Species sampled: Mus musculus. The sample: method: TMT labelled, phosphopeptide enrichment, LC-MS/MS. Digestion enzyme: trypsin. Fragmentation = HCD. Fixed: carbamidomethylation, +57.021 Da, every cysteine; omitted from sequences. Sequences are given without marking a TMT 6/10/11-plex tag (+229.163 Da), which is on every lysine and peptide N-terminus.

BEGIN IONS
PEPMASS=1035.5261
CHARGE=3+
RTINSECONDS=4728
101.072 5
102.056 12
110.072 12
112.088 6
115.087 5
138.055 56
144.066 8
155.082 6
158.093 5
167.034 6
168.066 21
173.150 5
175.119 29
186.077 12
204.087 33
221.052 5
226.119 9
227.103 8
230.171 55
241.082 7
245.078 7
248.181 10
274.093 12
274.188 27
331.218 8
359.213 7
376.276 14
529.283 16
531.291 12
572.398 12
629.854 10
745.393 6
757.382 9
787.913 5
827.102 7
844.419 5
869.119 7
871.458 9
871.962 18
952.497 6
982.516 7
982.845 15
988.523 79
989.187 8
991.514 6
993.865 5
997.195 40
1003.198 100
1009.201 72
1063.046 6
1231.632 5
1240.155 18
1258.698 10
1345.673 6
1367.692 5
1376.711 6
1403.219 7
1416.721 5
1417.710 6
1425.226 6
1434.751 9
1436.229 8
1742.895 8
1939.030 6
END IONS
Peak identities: 175.119 is y1; 274.188 is y2; 531.291 is y4; 757.382 is y6; 844.419 is y7; 1258.698 is y9; 629.854 is y9 2+; 871.458 is y13 2+; 359.213 is b1; 158.093 is y1-NH3; 529.283 is b3-H3PO4; 1416.721 is b22-H3PO4 2+; 331.218 is a1; 101.072 is imm Q; 102.056 is imm E; 112.088 is imm R-NH3; 230.171 is tag ion; 871.962 is y13 2+ isotope
Putative IDs: {"ETS[Phospho]PTRGEPVPAWEGKSPEQEVR": 0.65, "ET[Phospho]SPTRGEPVPAWEGKSPEQEVR": 0.20, "ETSPT[Phospho]RGEPVPAWEGKSPEQEVR": 0.05}
The fragments leave the site open.